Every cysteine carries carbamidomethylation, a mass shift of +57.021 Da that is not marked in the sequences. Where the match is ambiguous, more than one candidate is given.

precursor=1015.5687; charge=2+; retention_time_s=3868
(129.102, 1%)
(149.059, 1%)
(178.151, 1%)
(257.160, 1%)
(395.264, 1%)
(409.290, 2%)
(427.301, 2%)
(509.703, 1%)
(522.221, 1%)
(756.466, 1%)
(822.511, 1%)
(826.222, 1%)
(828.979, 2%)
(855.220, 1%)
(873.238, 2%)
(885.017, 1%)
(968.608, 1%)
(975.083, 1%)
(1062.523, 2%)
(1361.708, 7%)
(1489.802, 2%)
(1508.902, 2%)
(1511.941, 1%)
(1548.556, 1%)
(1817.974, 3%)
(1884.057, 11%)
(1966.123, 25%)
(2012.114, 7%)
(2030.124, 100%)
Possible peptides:
1. LVSIQKSIVSRSPIM[Oxidation]IDQ - 0.90
Mods: oxidation on M15
Molecular formula: C88H156N24O28S
Precursor error: -0.6 ppm
Backbone bonds with an ion: 8 of 17
Protein: Fibrous sheath-interacting protein 2 (FSIP2, Q5CZC0)
Position in protein: 4228-4245
Measured neutral mass: 2029.123 Da
Order not shown by the fragments: L1-V2, S3-Q5, I8-V9, S10-I14, M15-I16
Matched peaks:
395.264 b4-H2O
522.221 y4
756.466 b7
885.017 b16++
968.608 b9
1062.523 y9
1361.708 y12
1489.802 y13
1508.902 b14
1817.974 y16
1884.057 b17
2030.124 prec

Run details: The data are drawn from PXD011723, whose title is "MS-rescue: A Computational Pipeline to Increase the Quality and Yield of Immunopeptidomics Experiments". The material is from Homo sapiens. These are peptides measured without any protease digest. Instrument = Orbitrap Fusion Lumos.